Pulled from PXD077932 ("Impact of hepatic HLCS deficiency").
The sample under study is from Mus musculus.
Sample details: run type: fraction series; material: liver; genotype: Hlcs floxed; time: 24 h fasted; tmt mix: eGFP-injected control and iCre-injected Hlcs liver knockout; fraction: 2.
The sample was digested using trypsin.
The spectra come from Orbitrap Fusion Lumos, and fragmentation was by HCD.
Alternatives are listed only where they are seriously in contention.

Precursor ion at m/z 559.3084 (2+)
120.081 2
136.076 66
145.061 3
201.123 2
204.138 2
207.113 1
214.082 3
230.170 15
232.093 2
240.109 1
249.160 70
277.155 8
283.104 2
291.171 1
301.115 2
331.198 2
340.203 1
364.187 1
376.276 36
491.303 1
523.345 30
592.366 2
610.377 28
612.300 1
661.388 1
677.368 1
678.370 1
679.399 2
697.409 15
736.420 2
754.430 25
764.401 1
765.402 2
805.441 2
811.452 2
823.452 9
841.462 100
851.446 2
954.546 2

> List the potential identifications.
YISGSSFK[+229.1629]
Conf.: confident
Also possible: none close

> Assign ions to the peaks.
Imm-F	120.081
Imm-Y	136.076
internal SG	145.061
internal IS	201.123
internal SGS-H2O	214.082
tag ion	230.170
internal SGS	232.093
a2	249.160
b2	277.155
y4-H2O++	340.203
b3	364.187
y1	376.276
y2	523.345
y3-H2O	592.366
y3	610.377
y4-H2O	679.399
y4	697.409
y5-H2O	736.420
y5	754.430
y6-H2O	823.452
y6	841.462
y7	954.546

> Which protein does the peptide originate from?
Estradiol 17 beta-dehydrogenase 5 (Akr1c6, P70694), residues 305 to 312.

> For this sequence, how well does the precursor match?
With a calculated m/z of 559.3082, the error comes to +0.4 ppm.

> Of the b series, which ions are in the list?
b2 and b3.

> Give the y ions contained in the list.
y1, y2, y3, y4, y5, y6 and y7.